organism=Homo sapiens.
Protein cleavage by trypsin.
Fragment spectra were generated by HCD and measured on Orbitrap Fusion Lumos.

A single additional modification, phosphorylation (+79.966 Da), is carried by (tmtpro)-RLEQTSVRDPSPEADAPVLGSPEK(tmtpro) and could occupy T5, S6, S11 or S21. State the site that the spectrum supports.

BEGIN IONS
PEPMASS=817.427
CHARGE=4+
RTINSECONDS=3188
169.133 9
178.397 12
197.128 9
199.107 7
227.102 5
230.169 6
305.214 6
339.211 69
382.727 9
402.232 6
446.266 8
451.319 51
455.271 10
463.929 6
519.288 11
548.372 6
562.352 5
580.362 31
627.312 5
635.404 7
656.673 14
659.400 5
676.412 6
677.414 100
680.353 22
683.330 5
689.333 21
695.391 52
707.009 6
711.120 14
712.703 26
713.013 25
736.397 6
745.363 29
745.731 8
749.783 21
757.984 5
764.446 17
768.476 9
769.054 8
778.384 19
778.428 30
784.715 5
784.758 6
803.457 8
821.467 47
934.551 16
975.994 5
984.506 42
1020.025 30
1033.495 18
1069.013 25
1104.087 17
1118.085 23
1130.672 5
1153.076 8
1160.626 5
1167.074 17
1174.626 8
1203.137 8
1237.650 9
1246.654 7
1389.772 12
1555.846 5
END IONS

Supporting ion data: b9+++ at 463.929, b9++ at 695.391 and b9+ at 1389.772. Fit: S11, not S6. On the basis of b9+++ at 463.929, b9++ at 695.391 and b9+ at 1389.772, the site that fits is S11, not T5. The site that agrees with b16+++ at 713.013, b17+++ at 745.363 and y5+ at 821.467 is S11 and not S21. The site is S11: (tmtpro)-RLEQTSVRDPS(ph)PEADAPVLGSPEK(tmtpro).

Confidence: 99%
Annotation: y1+ 451.319, y2+ 580.362, y3+ 677.414, y3++ 339.211, y4+ 764.446, y4++ 382.727, y5+ 821.467, y6+ 934.551, y8+ 1130.672, b9+ 1389.772, b9++ 695.391, b9+++ 463.929, b13+++ 627.312, b15++ 1033.495, b15+++ 689.333, b16++ 1069.013, b16+++ 713.013, b17+++ 745.363, b18++ 1167.074, b18+++ 778.384, y2-H2O+ 562.352, y3-H2O+ 659.400, y5-H2O+ 803.457, y5-H2O++ 402.232, b11-H3PO4+ 1555.846, b11-H3PO4++ 778.428, b15-H3PO4++ 984.506, b16-H3PO4++ 1020.025, b18-H3PO4++ 1118.085, b19-H3PO4++ 1174.626, b20-H3PO4++ 1203.137, b21-H3PO4++ 1246.654, internal-PV-CO 169.133, internal-PV 197.128, internal-PE-CO 199.107, internal-PE 227.102, tag ion 305.214